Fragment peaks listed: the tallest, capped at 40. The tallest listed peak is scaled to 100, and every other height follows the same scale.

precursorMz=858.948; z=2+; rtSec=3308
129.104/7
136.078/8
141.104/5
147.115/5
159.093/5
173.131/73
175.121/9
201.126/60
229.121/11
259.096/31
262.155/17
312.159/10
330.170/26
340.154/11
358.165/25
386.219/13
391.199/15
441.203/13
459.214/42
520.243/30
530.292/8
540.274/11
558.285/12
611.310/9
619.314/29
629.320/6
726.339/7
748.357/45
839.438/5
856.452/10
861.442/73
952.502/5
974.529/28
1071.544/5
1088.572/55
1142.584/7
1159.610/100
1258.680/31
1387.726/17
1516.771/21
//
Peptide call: TVEEVANLLEVEESR
Est. probability: 99%
Not ruled out: none close
Molecular formula: C72H121N19O29
Share of listed intensity explained: 95%
Bond coverage: 13 of 14
Protein: Proline--tRNA ligase (proS, A0AAW9JR97)
Position in protein: 262-276
Precursor neutral mass: 1715.881 Da
Stretches of unproven order: T1-V2
Matched peaks: y1 (175.121); y2 (262.155); y3 (391.199); y4 (520.243); y5 (619.314); y6 (748.357); y7 (861.442); y8 (974.529); y9 (1088.572); y10 (1159.610); y11 (1258.680); y12 (1387.726); y13 (1516.771); b2 (201.126); b3 (330.170); b4 (459.214); b5 (558.285); b6 (629.320); b8 (856.452); y9-NH3 (1071.544); y10-NH3 (1142.584); b3-H2O (312.159); b4-H2O (441.203); b5-H2O (540.274); b6-H2O (611.310); b7-NH3 (726.339); b9-NH3 (952.502); a2 (173.131); a5 (530.292); internal VE (229.121); internal EE (259.096); internal VEE-H2O (340.154); internal VEE (358.165)

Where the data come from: Recorded for this sample: material: bacterial cells; medium: meat simulation medium; time: exponential growth phase. The protease used was trypsin. Acquired on Q Exactive HF-X with HCD.